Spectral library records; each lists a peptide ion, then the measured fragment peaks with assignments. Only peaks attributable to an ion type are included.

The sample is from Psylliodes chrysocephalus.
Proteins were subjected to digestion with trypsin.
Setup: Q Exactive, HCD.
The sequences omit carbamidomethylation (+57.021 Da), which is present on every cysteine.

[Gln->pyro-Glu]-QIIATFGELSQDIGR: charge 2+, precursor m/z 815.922
120.081[518] "imm. F"
175.119[187] "y1+"
232.140[321] "y2+"
310.212[159] "a3+"
338.208[656] "b3+"
345.225[244] "y3+"
409.246[415] "b4+"
460.249[158] "y4+"
492.281[724] "b5-H2O+"
510.292[244] "b5+"
639.353[194] "b6-H2O+"
675.347[518] "y6+"
788.428[389] "y7+"
917.462[189] "y8+"
974.490[1000] "y9+"
1121.552[543] "y10+"
1222.609[302] "y11+"
Estimated confidence: high

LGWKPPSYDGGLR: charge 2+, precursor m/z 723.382
136.076[62] "imm. Y"
159.092[551] "imm. W"
175.120[70] "y1+"
244.108[38] "int(GW)"
288.204[22] "y2+"
315.181[168] "int(WK)"
357.191[138] "b3+"
372.202[40] "int(GWK)"
402.246[118] "y4+"
481.240[222] "y9++"
485.285[61] "b4+"
545.289[87] "y10++"
560.239[24] "int(PPSYD)"
582.338[30] "b5+"
666.844[23] "y12++"
714.874[30] "parent-NH3++"
715.378[36] "parent-NH3++ isotope"
767.364[21] "y7+"
864.421[106] "y8+"
943.467[35] "y9-H2O+"
944.452[31] "y9-NH3+"
961.474[1000] "y9+"
1089.574[22] "y10+"
Estimated confidence: high

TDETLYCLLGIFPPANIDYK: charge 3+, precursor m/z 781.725
215.140[45] "int(TL)"
217.083[102] "b2+"
217.133[70] "int(FP-CO)"
233.165[87] "int(IF-CO)"
245.129[47] "int(FP)"
261.159[72] "int(IF)"
284.197[26] "int(LLG)"
310.176[201] "y2+"
346.123[74] "b3+"
380.194[28] "int(PPAN)"
410.715[24] "y7++"
425.202[23] "y3+"
437.186[26] "int(LYC)"
444.225[28] "int(CLLG)"
459.240[351] "y8++"
493.279[50] "int(PPANI)"
511.252[63] "int(PANID)"
560.256[49] "b5+"
608.305[273] "int(PPANID)"
652.329[60] "y5+"
820.419[331] "y7+"
883.350[61] "b7+"
899.462[61] "y8-H2O+"
917.473[1000] "y8+"
996.429[69] "b8+"
1064.542[223] "y9+"
1148.535[98] "b10-H2O+"
1234.653[83] "y11+"
Estimated confidence: high

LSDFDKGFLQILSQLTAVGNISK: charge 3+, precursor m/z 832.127
201.123[234] "b2+"
234.146[225] "y2+"
329.181[187] "int(LSQ)"
461.272[131] "y4+"
518.294[533] "y5+"
576.291[549] "b10++"
617.364[396] "y6+"
632.831[286] "b11++"
688.403[477] "y7+"
789.448[1000] "y8+"
902.532[480] "y9+"
910.431[236] "b8+"
1023.514[240] "b9+"
1030.587[246] "y10+"
1117.619[542] "y11+"
1151.573[596] "b10+"
1230.707[174] "y12+"
1264.654[364] "b11+"
1377.729[103] "b12+"
Estimated confidence: high